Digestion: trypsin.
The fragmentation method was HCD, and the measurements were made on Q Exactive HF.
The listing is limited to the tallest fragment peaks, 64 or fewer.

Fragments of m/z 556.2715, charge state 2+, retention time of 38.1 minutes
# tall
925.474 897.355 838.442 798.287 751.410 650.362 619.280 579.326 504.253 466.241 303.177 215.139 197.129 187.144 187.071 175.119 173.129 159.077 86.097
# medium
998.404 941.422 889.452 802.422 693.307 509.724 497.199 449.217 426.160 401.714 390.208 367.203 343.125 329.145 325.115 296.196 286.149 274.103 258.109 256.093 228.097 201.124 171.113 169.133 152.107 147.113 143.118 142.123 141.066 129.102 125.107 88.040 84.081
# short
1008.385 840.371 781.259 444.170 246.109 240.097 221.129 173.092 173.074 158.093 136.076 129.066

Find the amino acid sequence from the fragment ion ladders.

The precursor, m/z 556.2715 with charge state 2+, has neutral mass 1110.528 Da.

Here is the y series, read from the C-terminus and starting from water plus a proton (19.018):
y1 175.119: +156.101 = R
y ion 303.177: +128.058 = possibly Q, or A + G (order not shown)
y ion 466.241: +163.064 = Y
y ion 579.326: +113.085 = L/I
y ion 650.362: +71.036 = A
y ion 751.410: +101.048 = T
y ion 838.442: +87.032 = S
y ion 925.474: +87.032 = S
Between the last y ion and the whole peptide (MH+): 186.06 = possibly W, or A + D, or E + G (order not shown)

The b ions, taken from the N-terminus, build up from a proton (1.007):
b ion 187.071: +186.064 = possibly W, or A + D, or E + G (order not shown)
b ion 274.103: +87.032 = S

Reading, N- to C-terminus: [186.064 Da]SSTALY[128.058 Da]R (unresolved stretches are given as masses). L stands for leucine or isoleucine, which have the same mass.

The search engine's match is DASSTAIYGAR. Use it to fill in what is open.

DA weighs 186.064, for the gap of 186.064.
GA weighs 128.059, for the gap of 128.058.
Calculated mass 1110.531 Da; observed 1110.528 Da.

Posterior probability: 0.99
Peak annotations: 86.10 immonium L/I | 88.04 a1 | 129.07 int(GA) | 136.08 immonium Y | 158.09 y1-NH3 | 159.08 a2 | 173.09 int(TA) | 175.12 y1 | 187.07 b2 | 246.11 a3 | 256.09 b3-H2O | 274.10 b3 | 286.15 y3-NH3 | 303.18 y3 | 343.13 b4-H2O | 367.20 y7-H2O++ | 444.17 b5-H2O | 449.22 y4-NH3 | 466.24 y4 | 579.33 y5 | 650.36 y6 | 751.41 y7 | 838.44 y8 | 925.47 y9